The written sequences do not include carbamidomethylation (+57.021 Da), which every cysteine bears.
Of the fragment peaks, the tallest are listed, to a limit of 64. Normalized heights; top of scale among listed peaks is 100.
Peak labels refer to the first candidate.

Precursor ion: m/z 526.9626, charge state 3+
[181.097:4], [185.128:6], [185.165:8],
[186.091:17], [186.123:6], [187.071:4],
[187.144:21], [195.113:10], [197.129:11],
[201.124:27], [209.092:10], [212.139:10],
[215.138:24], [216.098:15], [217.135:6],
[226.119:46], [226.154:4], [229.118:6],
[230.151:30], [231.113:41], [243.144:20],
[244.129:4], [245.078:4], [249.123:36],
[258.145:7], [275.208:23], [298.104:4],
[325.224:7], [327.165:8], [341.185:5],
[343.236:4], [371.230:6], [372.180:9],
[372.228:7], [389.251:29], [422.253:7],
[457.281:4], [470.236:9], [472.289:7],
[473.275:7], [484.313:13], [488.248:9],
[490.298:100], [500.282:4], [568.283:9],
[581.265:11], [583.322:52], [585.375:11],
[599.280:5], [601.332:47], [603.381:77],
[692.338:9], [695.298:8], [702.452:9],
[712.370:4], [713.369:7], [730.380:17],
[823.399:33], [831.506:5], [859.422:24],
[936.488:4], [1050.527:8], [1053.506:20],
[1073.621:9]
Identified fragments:
int LT-CO	187.14
int LT-H2O	197.13
int EV-CO	201.12
int TK-H2O	212.14
int LT	215.14
int TN	216.10
int EV	229.12
int TK	230.15
int NK	243.14
a2	249.12
y2	275.21
int TKL-H2O	325.22
int TKL	343.24
int KLE	371.23
int LEE	372.18
y3-NH3	372.23
y3	389.25
int LTNK	457.28
y4-H2O	472.29
y4-NH3	473.28
b4-H2O	488.25
y4	490.30
y5-H2O	585.38
b5-H2O	601.33
y5	603.38
y6	702.45
b6-H2O	730.38
b7-H2O	859.42
y9	1073.62
Rank 1: EFTKLEEVLTNKK (near certain, 99%)
Modifications: none; Calculated monoisotopic mass: 1577.8665 Da; Error: -0.3 ppm; Bond coverage: 6 of 12; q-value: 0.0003; Order not shown by the fragments: E1-K4, L5-E7

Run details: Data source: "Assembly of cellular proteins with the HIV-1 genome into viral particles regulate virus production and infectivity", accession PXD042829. Species of origin: Homo sapiens. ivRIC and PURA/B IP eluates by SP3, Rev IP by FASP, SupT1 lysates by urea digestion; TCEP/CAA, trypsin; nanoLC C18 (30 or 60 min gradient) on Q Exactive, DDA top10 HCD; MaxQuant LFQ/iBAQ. Experimental condition: strain: SupT1; material: Flag immunoprecipitate from cell lysate. The sample was digested using trypsin. The instrument was Q Exactive. The peak lists were processed by MaxQuant, which moves fragments of known charge to their 1+ m/z.